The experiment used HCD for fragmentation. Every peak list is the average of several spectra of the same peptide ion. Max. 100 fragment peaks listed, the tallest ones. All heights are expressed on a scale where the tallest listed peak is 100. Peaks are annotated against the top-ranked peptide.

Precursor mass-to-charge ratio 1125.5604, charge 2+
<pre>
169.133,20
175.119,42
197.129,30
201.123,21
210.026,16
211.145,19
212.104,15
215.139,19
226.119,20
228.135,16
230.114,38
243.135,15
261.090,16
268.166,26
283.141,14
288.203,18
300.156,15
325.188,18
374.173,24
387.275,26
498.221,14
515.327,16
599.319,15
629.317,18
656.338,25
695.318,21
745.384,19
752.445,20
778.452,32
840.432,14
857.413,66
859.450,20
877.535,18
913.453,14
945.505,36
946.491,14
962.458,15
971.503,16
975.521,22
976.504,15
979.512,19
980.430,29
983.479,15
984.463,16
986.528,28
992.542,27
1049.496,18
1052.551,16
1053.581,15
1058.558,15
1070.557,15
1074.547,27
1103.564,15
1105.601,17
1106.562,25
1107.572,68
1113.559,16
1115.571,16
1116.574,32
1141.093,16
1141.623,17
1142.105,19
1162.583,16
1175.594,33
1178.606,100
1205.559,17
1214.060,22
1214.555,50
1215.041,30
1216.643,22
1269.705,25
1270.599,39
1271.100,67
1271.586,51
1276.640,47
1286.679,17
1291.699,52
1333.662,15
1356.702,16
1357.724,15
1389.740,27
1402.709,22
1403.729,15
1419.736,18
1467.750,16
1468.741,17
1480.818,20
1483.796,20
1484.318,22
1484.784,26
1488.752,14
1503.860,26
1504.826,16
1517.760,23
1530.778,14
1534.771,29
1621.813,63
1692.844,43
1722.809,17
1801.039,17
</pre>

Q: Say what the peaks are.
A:
| m/z | ion |
|---|---|
| 1178.606 | y10 |
| 1107.572 | y9 |
| 1621.813 | y14 |
| 1291.699 | y11 |
| 1692.844 | y15 |
| 175.119 | y1 |
| 1116.574 | p-H2O(2+) |
| 778.452 | y6 |
| 1534.771 | y13 |
| 992.542 | y8 |
| 387.275 | y3 |
| 1517.760 | y13-NH3 |
| 975.521 | y8-NH3 |
| 1402.709 | y12-NH3 |
| 201.123 | a2 |
| 629.317 | b6 |
| 1419.736 | y12 |
| 877.535 | y7 |
| 288.203 | y2 |
| 300.156 | internal LAD |
| 1403.729 | y12-NH3 iso1 |

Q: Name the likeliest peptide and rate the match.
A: LDLDTASS[+27.9949]QLADDVYEVVLR 0.95

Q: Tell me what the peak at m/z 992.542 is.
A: Ion: y8. m/z: 992.542. Corresponds to the last 8 residues (DVYEVVLR), charge 1+.

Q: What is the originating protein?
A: Protein-export protein SecB (secB, P0AG86), residues 42 to 61.

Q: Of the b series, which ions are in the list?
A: b6.